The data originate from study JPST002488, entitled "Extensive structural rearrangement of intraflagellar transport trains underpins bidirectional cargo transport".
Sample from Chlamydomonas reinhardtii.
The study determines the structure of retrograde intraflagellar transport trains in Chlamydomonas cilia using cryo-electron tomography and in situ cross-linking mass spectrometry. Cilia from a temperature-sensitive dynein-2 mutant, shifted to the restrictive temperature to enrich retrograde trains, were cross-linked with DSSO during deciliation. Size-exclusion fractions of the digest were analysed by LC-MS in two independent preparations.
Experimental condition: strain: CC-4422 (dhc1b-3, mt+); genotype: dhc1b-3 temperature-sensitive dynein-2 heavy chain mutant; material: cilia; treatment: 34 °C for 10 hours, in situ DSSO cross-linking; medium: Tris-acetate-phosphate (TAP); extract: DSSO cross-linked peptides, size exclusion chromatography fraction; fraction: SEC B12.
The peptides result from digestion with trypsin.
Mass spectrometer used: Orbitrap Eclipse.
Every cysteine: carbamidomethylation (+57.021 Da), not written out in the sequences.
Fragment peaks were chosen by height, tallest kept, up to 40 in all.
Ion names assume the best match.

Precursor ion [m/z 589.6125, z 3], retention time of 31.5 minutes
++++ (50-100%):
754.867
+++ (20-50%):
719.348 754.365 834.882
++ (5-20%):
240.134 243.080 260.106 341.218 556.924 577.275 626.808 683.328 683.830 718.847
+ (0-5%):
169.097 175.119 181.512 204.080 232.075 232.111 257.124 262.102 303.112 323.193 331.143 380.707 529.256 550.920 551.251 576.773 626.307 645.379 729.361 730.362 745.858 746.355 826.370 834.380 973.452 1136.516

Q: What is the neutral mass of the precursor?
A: The calculation (m/z − 1.00728) × 3 returns 1765.816 Da.

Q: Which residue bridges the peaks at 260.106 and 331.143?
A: The spacing comes out at 71.037. That corresponds to alanine (A), residue mass 71.037.

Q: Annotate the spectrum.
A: y1 (175.12) | a2 (232.11) | internal AAN (257.12) | b2 (260.11) | internal CAA (303.11) | y5(2+) (323.19) | b3 (331.14) | y6(2+) (380.71) | y9(2+) (576.77) | y10(2+) (626.31) | y5 (645.38) | y11(2+) (683.33) | y12(2+) (718.85) | y13-NH3(2+) (745.86) | y13-NH3(2+) iso1 (746.36) | y13(2+) (754.37) | y14(2+) (834.38)

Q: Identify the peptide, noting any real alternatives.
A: VCAANVYNDDRNSLR
Confidence: near certain, 99%

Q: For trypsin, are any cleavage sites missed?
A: 1, C-terminal to R11.

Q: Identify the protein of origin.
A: Protein kinase domain-containing protein (CHLRE_06g274550v5, A0A2K3DNJ6), residues 281 to 295.

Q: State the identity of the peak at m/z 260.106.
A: Assignment for m/z 260.106: b2, i.e. the first 2 residues (VC), charge 1+.